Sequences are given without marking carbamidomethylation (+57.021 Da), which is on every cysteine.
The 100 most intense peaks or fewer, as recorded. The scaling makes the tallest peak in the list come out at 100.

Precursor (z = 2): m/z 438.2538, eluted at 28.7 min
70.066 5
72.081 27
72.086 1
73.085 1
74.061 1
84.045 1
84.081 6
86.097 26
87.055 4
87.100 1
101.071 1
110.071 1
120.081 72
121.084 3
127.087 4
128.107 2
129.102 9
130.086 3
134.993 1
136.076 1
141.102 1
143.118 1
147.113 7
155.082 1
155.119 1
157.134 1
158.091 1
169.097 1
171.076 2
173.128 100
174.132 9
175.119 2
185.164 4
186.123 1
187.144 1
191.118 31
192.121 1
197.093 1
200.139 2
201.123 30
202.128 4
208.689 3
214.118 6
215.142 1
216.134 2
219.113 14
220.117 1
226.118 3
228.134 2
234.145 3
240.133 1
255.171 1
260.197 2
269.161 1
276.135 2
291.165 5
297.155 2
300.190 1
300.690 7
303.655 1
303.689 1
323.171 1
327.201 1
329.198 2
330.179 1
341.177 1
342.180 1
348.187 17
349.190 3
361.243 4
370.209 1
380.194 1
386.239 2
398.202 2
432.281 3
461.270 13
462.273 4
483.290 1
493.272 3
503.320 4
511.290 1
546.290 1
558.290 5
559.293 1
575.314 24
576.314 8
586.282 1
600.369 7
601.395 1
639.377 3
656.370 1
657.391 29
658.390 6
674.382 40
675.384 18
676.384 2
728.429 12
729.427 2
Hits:
1) FAGPAATLK, 99%
Error: +2.0 ppm; Bond coverage: 8 of 8; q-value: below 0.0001
Ion assignments: 70.07 is immonium P; 74.06 is immonium T; 84.08 is immonium K-NH3; 86.10 is immonium L/I; 87.10 is immonium L/I 13C; 120.08 is immonium F; 121.08 is immonium F 13C; 127.09 is int. GP-CO; 129.10 is y1-H2O; 130.09 is y1-NH3; 141.10 is int. PA-CO; 147.11 is y1; 155.08 is int. GP; 169.10 is int. PA; 191.12 is a2; 192.12 is a2 13C; 219.11 is b2; 220.12 is b2 13C; 226.12 is int. AGP; 240.13 is int. PAA; 260.20 is y2; 276.14 is b3; 297.16 is int. AGPA; 300.69 is y6^2+; 329.20 is y7^2+; 361.24 is y3; 432.28 is y4; 503.32 is y5; 600.37 is y6; 639.38 is y7-H2O; 657.39 is y7; 658.39 is y7 13C; 728.43 is y8; 729.43 is y8 13C

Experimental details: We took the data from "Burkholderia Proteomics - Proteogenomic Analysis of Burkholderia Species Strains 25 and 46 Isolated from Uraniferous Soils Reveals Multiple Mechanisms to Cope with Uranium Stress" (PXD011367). Source species: Burkholderia sp. H5.7(2011). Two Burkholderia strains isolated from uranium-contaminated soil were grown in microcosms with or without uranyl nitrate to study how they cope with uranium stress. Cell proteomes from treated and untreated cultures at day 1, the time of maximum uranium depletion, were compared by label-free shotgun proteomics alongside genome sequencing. Recorded for this sample: strain: SRS-46; genome: SAMN08567954; material: cells; treatment: uranyl nitrate; dose: 1000 µM uranium; time: 1 day; medium: 4 M medium with 0.04% yeast extract. For digestion, trypsin was used. For these measurements the instrument was Q Exactive.